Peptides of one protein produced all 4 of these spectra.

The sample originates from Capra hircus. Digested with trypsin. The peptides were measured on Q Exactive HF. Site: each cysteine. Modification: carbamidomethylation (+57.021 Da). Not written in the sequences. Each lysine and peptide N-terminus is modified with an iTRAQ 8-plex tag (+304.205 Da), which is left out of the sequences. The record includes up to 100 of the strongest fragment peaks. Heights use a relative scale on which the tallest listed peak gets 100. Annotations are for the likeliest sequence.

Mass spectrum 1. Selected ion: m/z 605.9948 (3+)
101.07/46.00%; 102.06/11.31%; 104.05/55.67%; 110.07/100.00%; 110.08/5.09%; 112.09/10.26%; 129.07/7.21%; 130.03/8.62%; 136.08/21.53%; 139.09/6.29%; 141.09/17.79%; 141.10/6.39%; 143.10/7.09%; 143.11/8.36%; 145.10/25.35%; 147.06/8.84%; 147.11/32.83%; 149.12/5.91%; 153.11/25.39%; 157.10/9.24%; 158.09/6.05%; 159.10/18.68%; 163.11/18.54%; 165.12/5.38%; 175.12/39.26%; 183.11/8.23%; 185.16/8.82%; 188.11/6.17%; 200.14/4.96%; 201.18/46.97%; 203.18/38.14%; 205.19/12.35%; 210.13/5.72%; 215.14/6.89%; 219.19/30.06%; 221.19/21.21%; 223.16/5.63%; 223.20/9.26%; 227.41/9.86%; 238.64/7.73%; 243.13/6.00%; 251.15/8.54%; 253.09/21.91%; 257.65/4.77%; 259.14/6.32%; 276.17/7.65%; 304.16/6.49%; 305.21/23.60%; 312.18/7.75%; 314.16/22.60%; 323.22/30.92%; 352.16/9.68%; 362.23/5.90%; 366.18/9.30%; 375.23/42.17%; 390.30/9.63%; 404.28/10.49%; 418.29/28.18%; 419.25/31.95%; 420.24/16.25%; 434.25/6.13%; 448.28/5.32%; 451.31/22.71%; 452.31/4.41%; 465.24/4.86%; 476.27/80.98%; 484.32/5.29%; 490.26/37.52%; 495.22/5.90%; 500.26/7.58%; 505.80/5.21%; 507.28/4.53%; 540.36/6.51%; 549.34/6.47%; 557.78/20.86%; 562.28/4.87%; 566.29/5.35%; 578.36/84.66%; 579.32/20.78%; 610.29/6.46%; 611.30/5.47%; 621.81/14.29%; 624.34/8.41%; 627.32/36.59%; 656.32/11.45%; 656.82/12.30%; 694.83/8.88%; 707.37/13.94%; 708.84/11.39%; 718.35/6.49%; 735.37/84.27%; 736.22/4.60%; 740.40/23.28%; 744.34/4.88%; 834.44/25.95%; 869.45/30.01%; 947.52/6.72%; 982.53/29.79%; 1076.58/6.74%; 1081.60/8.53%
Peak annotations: y1 at 175.12, y2 at 276.17, y3 at 375.23, y4 at 490.26, y5 at 627.32, y5++ at 314.16, y6 at 740.40, y7 at 869.45, y8 at 982.53, y9 at 1081.60, b1 at 419.25, b2 at 476.27, b4 at 735.37, b5 at 834.44, b6 at 947.52, b7 at 1076.58, y1-NH3 at 158.09, y2-NH3 at 259.14, y5-NH3 at 610.29, b4-NH3 at 718.35, a2 at 448.28, a3 at 579.32, int LE-CO at 215.14, int IH-CO at 223.16, int LE at 243.13, int IH at 251.15, int HD at 253.09, int HDV at 352.16, int IHD at 366.18, int EIHD at 495.22, Q immonium at 101.07, E immonium at 102.06, M immonium at 104.05, H immonium at 110.07, R-NH3 immonium at 112.09
Best hit: NGMQVLEIHDVTR
Confidence: secure, 99%

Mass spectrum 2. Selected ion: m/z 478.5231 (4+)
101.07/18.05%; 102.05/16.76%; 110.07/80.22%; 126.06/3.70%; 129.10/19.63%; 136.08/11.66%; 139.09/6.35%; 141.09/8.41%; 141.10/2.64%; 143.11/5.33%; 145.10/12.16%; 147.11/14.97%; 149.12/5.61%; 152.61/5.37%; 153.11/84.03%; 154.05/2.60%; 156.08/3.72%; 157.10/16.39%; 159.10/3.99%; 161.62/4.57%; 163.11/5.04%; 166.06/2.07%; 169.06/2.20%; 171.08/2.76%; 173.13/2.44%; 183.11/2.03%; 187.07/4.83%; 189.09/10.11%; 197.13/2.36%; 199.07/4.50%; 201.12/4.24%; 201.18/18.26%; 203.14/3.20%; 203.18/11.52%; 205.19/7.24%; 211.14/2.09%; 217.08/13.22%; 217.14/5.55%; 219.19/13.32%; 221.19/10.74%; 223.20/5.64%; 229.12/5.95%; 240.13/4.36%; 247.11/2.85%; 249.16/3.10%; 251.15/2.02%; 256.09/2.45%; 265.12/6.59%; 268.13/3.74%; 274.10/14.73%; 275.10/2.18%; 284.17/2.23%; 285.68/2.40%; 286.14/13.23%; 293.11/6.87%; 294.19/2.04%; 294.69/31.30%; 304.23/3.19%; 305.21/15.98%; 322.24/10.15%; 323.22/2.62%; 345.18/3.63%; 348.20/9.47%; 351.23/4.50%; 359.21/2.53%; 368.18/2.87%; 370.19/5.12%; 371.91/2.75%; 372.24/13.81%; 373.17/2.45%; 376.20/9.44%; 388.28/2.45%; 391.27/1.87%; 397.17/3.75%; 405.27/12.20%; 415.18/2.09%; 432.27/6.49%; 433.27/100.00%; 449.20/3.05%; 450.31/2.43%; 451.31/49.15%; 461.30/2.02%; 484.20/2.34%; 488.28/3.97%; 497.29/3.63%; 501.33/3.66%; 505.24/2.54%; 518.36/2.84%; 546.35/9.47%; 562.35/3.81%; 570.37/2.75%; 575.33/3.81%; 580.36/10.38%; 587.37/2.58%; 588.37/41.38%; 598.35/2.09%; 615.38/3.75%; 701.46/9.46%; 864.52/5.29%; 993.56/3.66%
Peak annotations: y1 at 451.31, y2 at 588.37, y2++ at 294.69, y3 at 701.46, y3++ at 351.23, y4 at 864.52, y5 at 993.56, y5++ at 497.29, y7++ at 575.33, b1 at 433.27, b2 at 546.35, y2-H2O at 570.37, y5-H2O++ at 488.28, b3-H2O at 615.38, a1 at 405.27, a2 at 518.36, int SEG-H2O at 256.09, int EGV-H2O at 268.13, int SEG at 274.10, int EGV at 286.14, int EGVE at 415.18, int GVEY at 449.20, Q immonium at 101.07, E immonium at 102.05, H immonium at 110.07, Y immonium at 136.08, tag ion at 305.21
Best hit: QISEGVEYIHK
Confidence: secure, 99%

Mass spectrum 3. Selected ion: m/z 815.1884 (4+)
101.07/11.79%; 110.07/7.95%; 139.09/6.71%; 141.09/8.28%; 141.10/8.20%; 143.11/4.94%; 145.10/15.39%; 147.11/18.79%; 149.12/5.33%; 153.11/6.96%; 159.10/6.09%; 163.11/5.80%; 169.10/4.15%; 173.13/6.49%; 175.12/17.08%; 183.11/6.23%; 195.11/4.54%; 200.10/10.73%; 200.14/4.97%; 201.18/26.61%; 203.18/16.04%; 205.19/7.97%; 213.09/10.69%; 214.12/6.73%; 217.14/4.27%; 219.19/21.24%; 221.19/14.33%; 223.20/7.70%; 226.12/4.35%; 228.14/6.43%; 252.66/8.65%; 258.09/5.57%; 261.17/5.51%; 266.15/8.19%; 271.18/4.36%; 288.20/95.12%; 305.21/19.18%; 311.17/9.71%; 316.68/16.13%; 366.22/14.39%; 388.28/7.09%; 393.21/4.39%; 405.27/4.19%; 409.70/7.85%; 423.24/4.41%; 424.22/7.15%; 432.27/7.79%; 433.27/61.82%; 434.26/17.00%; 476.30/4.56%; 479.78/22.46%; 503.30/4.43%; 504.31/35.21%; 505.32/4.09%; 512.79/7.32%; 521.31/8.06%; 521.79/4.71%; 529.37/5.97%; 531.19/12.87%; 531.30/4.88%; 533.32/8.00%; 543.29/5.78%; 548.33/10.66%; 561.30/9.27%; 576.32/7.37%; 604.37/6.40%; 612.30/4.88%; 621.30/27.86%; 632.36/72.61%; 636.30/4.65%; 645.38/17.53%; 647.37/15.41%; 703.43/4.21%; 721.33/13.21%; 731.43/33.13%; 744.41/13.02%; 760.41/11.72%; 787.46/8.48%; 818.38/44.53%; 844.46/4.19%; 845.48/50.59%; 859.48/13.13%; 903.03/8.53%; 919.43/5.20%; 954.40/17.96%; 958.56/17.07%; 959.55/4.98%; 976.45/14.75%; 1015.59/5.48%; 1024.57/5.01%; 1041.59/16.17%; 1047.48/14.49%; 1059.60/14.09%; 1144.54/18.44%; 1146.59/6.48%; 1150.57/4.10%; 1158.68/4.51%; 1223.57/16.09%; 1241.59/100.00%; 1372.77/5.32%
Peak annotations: y1 at 175.12, y2 at 288.20, y5 at 561.30, y6 at 721.33, y7 at 818.38, y7++ at 409.70, y8 at 919.43, y9 at 976.45, y10 at 1047.48, y11 at 1144.54, y12 at 1241.59, y12++ at 621.30, b1 at 433.27, b2 at 504.31, b3 at 632.36, b4 at 731.43, b5 at 845.48, b6 at 958.56, b7 at 1059.60, b8 at 1158.68, b10 at 1372.77, b11++ at 903.03, y2-NH3 at 271.18, y5-H2O at 543.29, y12-H2O at 1223.57, y12-H2O++ at 612.30, b7-H2O at 1041.59, a1 at 405.27, a2 at 476.30, a3 at 604.37, int PA-CO at 141.10, int PA at 169.10, int PP at 195.11, int AQ at 200.10, int QV-CO at 200.14, int PD at 213.09, int VN at 214.12, int PAG at 226.12, int QV at 228.14, int PC at 258.09, int PPA at 266.15, int PPAGT at 424.22, int PCASD at 531.19, int DK at 548.33, int DKP at 645.38, int DKPD at 760.41, Q immonium at 101.07
Best hit: QAQVNLTVVDKPDPPAGTPCASDIR
Confidence: secure, 99%

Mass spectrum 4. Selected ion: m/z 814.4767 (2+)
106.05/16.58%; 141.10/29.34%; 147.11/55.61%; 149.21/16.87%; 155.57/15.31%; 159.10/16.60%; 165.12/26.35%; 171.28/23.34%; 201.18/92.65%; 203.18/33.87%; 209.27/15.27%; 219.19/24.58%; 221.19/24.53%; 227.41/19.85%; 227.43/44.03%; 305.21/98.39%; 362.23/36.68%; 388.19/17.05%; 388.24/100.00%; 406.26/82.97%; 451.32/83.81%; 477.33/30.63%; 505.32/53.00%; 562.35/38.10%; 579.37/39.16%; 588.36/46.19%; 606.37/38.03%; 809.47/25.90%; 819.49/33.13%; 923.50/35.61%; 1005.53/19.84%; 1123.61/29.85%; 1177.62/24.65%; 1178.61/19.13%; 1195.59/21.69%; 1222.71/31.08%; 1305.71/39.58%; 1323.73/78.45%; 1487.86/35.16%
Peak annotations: y1 at 451.32, y2 at 579.37, y4 at 809.47, y5 at 923.50, y7 at 1123.61, b1 at 406.26, b2 at 505.32, b3 at 606.37, b5 at 819.49, b8 at 1177.62, y2-NH3 at 562.35, y6-NH3 at 1005.53, b3-H2O at 588.36, a2 at 477.33, tag ion at 305.21
Best hit: TVTVNTEQK
Confidence: secure, 99%

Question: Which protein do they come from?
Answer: Myosin light chain kinase, smooth muscle (MYLK, A0A452ET89).